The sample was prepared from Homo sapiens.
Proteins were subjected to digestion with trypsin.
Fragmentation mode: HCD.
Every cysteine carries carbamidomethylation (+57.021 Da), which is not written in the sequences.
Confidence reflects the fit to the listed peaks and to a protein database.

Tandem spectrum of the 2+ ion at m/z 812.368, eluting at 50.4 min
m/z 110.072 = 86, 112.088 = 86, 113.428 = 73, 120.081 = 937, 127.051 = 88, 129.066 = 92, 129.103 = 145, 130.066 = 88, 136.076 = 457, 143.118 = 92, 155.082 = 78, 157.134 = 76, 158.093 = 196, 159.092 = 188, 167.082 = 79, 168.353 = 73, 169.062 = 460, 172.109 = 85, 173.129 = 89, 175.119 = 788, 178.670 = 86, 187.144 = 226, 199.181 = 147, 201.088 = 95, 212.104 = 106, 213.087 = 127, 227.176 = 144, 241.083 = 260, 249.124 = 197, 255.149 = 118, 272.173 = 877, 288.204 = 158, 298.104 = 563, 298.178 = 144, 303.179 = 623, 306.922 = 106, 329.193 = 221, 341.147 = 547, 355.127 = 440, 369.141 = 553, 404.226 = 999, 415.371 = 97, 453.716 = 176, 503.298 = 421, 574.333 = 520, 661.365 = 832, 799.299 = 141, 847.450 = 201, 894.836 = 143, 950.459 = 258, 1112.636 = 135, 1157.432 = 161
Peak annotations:
  175.119 y1 +R
  303.179 y3 +GA
  404.226 y4 +T
  503.298 y5 +V
  574.333 y6 +A
  661.365 y7 +S
  847.450 y8 +W
  241.083 b2 +[Gln->pyro-Glu]-QE
  298.104 b3 +G
  369.141 b4 +A
  158.093 y1-NH3
  213.087 a2
  341.147 a4
  129.066 internal-GA
  249.124 internal-FT
  112.088 imm. R-NH3
  120.081 imm. F
  159.092 imm. W
Putative IDs:
1. [Gln->pyro-Glu]-QEGAFTCWSAVTGAR (confidence 99%)
PTMs: cyclisation to pyroglutamate on the N-terminus | Theoretical neutral mass: 1622.7147 Da | Intensity explained: 58% | Bonds covered: 10 of 14